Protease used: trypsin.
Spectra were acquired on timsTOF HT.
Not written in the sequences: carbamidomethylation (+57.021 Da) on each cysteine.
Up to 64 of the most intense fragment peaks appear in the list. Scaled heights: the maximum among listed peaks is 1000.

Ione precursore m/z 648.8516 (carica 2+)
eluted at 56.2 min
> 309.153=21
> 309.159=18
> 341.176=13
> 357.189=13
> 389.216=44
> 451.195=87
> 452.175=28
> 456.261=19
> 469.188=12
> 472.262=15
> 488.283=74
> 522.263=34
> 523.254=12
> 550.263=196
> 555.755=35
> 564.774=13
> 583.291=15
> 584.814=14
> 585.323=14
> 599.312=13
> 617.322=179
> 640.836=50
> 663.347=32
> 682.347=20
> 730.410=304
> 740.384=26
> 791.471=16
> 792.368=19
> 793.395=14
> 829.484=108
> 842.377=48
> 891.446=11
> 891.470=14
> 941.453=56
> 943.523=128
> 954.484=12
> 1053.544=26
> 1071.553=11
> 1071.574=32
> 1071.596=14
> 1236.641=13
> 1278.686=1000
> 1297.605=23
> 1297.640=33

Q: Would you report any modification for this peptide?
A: No, none.

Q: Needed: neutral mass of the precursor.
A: Subtract 1.00728 from the m/z and multiply the result by 2: 1295.689 Da.

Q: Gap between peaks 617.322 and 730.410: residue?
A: Observed 113.088, residue mass 113.084, matched to leucine or isoleucine (L/I).

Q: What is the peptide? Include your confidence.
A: QPGANVIEVVDR, 99%

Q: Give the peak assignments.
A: 357.189 y(6)-17^2; 389.216 y(3); 451.195 b(5)-17; 472.262 y(8)^2; 488.283 y(4); 550.263 b(6)-17; 584.814 y(11)^2; 599.312 y(5)-18; 617.322 y(5); 663.347 b(7)-17; 730.410 y(6); 829.484 y(7); 891.446 b(9)-17; 943.523 y(8); 1071.574 y(10)

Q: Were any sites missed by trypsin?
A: The peptide contains none.

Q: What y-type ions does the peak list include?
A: y3, y4, y5, y6, y7, y8, y10 and y11.